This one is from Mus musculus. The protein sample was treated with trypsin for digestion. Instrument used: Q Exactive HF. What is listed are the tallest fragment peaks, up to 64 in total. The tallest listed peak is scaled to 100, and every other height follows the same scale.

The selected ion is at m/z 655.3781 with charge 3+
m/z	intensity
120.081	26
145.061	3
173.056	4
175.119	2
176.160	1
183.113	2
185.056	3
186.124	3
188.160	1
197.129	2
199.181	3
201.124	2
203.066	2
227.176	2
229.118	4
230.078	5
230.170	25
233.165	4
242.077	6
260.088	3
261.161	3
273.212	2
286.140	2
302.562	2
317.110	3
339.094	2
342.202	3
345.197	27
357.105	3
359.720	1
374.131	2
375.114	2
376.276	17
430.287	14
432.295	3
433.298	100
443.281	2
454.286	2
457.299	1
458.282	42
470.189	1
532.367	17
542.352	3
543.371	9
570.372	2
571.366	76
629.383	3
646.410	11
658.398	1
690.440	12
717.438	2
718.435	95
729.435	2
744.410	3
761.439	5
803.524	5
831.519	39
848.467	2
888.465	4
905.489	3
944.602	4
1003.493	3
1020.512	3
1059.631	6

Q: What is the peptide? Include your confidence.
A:
* [TMT6plex]-DIIFLLDGSDNVGK[TMT6plex] [99%]

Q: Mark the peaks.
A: 433.298 [y2], 718.435 [b4], 571.366 [b3], 458.282 [b2], 831.519 [b5], 345.197 [b1], 120.081 [F immonium], 230.170 [whole tag], 532.367 [y3], 376.276 [y1], 430.287 [a2], 690.440 [a4], 646.410 [y4], 543.371 [a3], 242.077 [internal-DGS-H2O], 1059.631 [b7], 803.524 [a5], 230.078 [internal-DN], 761.439 [y5], 229.118 [internal-LD], 173.056 [internal-DG], 944.602 [b6], 888.465 [y7-NH3], 233.165 [internal-IF-CO], 629.383 [y4-NH3], 185.056 [internal-SD-H2O], 199.181 [internal-II-CO], 145.061 [internal-GS], 1003.493 [y8-NH3], 744.410 [y5-NH3], 260.088 [internal-DGS], 1020.512 [y8], 342.202 [internal-LLD], 317.110 [internal-SDN], 261.161 [internal-IF], 905.489 [y7], 286.140 [internal-LDG], 375.114 [internal-DGSD], 203.066 [internal-SD], 227.176 [internal-II], 374.131 [internal-GSDN], 848.467 [y6], 201.124 [internal-LD-CO]

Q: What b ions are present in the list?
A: b1, b2, b3, b4, b5, b6 and b7.